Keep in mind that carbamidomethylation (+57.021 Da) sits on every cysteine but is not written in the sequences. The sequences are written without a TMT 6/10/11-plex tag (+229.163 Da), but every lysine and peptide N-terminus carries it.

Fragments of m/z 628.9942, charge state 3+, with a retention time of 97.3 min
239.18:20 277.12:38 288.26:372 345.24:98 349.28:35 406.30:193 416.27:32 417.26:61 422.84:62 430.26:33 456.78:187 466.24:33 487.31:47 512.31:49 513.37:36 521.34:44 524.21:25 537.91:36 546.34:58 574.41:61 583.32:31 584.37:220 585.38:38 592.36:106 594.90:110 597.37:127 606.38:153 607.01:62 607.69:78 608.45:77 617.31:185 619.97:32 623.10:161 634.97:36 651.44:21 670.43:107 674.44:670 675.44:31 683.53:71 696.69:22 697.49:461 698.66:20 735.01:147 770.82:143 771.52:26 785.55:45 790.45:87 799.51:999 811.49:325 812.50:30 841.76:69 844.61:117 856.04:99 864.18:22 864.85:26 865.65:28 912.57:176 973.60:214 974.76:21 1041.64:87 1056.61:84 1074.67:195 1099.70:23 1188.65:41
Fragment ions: 288.26 = y2, 417.26 = y3, 546.34 = y4, 617.31 = y5, 674.44 = y6, 811.49 = y7, 406.30 = y7(2+), 912.57 = y8, 456.78 = y8(2+), 1041.64 = y9, 521.34 = y9(2+), 1188.65 = y10, 594.90 = y10(2+), 651.44 = y11(2+), 770.82 = y14(2+), 345.24 = b1, 584.37 = b4, 697.49 = b5, 844.61 = b6, 973.60 = b7, 487.31 = b7(2+), 1074.67 = b8, 537.91 = b8(2+), 606.38 = b9(2+), 634.97 = b10(2+), 670.43 = b11(2+), 735.01 = b12(2+), 799.51 = b13(2+), 856.04 = b14(2+), 1056.61 = b8-H2O, 597.37 = b9-H2O(2+), 790.45 = b13-H2O(2+), 623.10 = p-H2O(3+), 585.38 = b4 13C, 675.44 = y6 13C, 698.66 = b5 13C, 812.50 = y7 13C, 974.76 = b7 13C
Peptide matches:
1. DPAALFETHGAEEIR 99%
Chemical formula: C80[13C]4H130N21[15N]O27
Precursor error: +1.5 ppm
Source protein: Conserved oligomeric Golgi complex subunit 1 (COG1, Q8WTW3)
Protein positions: 17-31
Observed mass: 1883.961 Da
Residues the ladder does not order: P2-A4

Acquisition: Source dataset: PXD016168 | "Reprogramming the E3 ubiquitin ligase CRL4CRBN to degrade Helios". Organism(s): Homo sapiens. Sample conditions: run type: fraction series; strain: Jurkat; material: cells; health: T-cell acute lymphoblastic leukemia cell line; time: 4 hours; tmt channels: vehicle (DMSO) x3, ALV1 1 µM, ALV2 1 µM; fraction: 17. Cleaved with trypsin. Mass spectrometer: Orbitrap Fusion Lumos. Fragmentation method: CID. MS2 resolution: low (0.5 m/z tolerance).